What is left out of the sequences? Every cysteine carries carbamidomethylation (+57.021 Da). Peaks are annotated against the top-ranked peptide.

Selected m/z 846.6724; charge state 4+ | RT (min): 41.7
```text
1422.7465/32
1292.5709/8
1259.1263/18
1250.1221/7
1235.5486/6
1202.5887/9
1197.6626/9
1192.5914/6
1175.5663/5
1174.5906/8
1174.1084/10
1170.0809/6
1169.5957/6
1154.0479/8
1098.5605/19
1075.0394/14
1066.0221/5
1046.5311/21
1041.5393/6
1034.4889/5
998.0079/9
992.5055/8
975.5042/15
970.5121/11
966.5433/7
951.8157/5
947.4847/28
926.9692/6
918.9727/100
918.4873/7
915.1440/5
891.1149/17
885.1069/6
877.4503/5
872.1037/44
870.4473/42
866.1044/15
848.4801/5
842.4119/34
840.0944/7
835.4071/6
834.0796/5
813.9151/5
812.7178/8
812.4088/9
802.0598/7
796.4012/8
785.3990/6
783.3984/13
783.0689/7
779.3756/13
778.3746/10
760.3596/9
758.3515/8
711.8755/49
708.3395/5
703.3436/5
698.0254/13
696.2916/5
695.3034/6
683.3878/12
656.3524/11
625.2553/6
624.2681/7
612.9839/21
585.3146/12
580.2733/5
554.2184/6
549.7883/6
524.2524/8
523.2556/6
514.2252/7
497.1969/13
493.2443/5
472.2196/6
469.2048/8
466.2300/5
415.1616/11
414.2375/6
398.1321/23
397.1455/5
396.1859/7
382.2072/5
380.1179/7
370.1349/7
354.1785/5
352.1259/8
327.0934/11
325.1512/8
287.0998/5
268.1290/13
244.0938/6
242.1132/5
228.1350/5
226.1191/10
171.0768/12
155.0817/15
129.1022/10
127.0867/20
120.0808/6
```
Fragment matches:
| m/z | ion |
|---|---|
| 585.3146 | y6 |
| 656.3524 | y7 |
| 785.3990 | y8 |
| 842.4119 | y9 |
| 970.5121 | y10 |
| 1041.5393 | y11 |
| 1098.5605 | y12 |
| 549.7883 | y12^2 |
| 1422.7465 | y16 |
| 711.8755 | y16^2 |
| 813.9151 | y18^2 |
| 870.4473 | y19^2 |
| 918.9727 | y20^2 |
| 612.9839 | y20^3 |
| 947.4847 | y21^2 |
| 998.0079 | y22^2 |
| 1046.5311 | y23^2 |
| 698.0254 | y23^3 |
| 1075.0394 | y24^2 |
| 1174.1084 | y26^2 |
| 783.0689 | y26^3 |
| 1202.5887 | y27^2 |
| 802.0598 | y27^3 |
| 1259.1263 | y28^2 |
| 872.1037 | y29^3 |
| 891.1149 | y30^3 |
| 287.0998 | b3 |
| 415.1616 | b5 |
| 514.2252 | b6 |
| 1235.5486 | b15 |
| 1292.5709 | b16 |
| 1066.0221 | y24-H2O^2 |
| 1250.1221 | y28-H2O^2 |
| 327.0934 | b4-NH3 |
| 397.1455 | b5-H2O |
| 398.1321 | b5-NH3 |
| 497.1969 | b6-NH3 |
| 554.2184 | b7-NH3 |
| 624.2681 | b8-H2O |
| 625.2553 | b8-NH3 |
| 695.3034 | b9-H2O |
| 696.2916 | b9-NH3 |
| 127.0867 | int. GP-CO |
| 155.0817 | int. GP |
| 171.0768 | int. P(+15.99)G |
| 226.1191 | int. PQ |
| 228.1350 | int. GAV |
| 244.0938 | int. DGA |
| 268.1290 | int. GPP(+15.99) |
| 325.1512 | int. GPP(+15.99)G |
| 354.1785 | int. AGPQ |
| 382.2072 | int. PGAVG |
| 466.2300 | int. PP(+15.99)GPT |
| 472.2196 | int. P(+15.99)GFPG |
| 523.2556 | int. PP(+15.99)GPTG |
| 120.0808 | F immonium |
| 783.3984 | y26^3 iso1 |
Peptide call: GNDGAVGAAGPP(+15.99)GPTGPTGPP(+15.99)GFPGAVGAKGEAGPQGAR
Confidence: 80%
Other candidates: none of these (20%)
Precursor neutral mass: 3382.660 Da

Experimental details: Material from Mus musculus was analysed. Recorded for this sample: material: extracellular matrix deposited by neonatal dermal fibroblasts; genotype: wild type; extract: decellularized matrix, urea solubilized, deglycosylated, Lys-C/trypsin digest. enzyme=trypsin. The measurements were made on LTQ Orbitrap Velos.